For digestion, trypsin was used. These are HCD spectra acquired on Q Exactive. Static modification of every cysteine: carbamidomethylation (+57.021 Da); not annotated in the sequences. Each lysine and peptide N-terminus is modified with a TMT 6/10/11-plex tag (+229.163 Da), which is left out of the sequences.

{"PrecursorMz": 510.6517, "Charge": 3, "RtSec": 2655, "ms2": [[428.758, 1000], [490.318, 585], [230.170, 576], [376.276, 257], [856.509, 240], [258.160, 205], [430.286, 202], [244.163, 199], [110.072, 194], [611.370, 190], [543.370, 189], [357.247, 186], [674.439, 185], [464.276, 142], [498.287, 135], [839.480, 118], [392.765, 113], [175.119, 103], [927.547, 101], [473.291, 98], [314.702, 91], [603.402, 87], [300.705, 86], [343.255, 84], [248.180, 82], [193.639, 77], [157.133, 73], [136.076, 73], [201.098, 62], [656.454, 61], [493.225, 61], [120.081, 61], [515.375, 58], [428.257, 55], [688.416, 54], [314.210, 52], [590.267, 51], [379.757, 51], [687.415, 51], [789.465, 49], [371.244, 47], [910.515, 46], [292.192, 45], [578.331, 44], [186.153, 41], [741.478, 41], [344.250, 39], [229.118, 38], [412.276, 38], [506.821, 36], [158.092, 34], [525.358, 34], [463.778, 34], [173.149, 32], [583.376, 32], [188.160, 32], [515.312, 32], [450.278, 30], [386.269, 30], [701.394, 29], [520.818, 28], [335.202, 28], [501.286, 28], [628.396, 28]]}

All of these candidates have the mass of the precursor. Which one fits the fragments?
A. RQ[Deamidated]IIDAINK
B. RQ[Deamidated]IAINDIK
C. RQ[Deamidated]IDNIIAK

It's A: RQ[Deamidated]IIDAINK.

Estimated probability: 99%
Fragment assignments: y1 (376.276), y2 (490.318), y3 (603.402), y4 (674.439), y5 (789.465), b1 (386.269), b1^2+ (193.639), b2 (515.312), b2^2+ (258.160), b3 (628.396), b3^2+ (314.702), b4 (741.478), b4^2+ (371.244), b5 (856.509), b5^2+ (428.758), b6 (927.547), b6^2+ (464.276), b7^2+ (520.818), y2-NH3 (473.291), b2-NH3 (498.287), b3-NH3 (611.370), b5-NH3 (839.480), b6-NH3 (910.515), int. ID (229.118), whole tag (230.170)